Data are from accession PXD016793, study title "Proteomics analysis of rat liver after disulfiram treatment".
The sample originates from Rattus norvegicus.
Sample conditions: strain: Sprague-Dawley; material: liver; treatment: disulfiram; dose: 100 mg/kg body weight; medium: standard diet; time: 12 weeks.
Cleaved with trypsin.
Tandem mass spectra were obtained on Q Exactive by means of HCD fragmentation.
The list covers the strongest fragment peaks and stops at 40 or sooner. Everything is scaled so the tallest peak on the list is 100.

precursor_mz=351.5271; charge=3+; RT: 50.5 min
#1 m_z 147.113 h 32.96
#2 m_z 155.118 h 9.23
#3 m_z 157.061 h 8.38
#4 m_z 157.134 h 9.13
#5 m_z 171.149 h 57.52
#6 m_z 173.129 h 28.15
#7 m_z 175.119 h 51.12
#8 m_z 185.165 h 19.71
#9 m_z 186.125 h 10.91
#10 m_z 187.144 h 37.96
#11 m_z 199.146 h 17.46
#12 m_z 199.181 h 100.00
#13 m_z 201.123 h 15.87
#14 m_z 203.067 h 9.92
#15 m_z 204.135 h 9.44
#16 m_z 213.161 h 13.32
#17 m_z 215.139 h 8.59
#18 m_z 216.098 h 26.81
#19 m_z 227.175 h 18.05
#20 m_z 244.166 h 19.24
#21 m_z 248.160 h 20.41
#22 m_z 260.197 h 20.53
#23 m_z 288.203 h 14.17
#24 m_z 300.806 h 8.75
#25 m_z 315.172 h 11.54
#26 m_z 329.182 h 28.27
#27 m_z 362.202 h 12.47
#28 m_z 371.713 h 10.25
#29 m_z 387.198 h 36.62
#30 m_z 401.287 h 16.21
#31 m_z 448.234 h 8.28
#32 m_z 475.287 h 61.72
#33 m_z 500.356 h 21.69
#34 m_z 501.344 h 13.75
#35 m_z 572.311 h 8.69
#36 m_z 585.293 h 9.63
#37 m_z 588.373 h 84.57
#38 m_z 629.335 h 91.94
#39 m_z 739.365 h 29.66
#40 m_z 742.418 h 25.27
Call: VTIGPHC[+57.0215]IR (prob. 99%)
Modifications: carbamidomethylation on C7; Formula: C45H77N15O12S; Calculated mass: 1051.5597 Da; Mass error: -0.2 ppm; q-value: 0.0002; Neutral mass: 1051.559 Da; Residues whose order the peaks leave open: V1-T2, G4-P5
Assigned peaks:
175.12  y1
739.37  y6
173.13  a2
201.12  b2
288.20  y2
585.29  y4
448.23  y3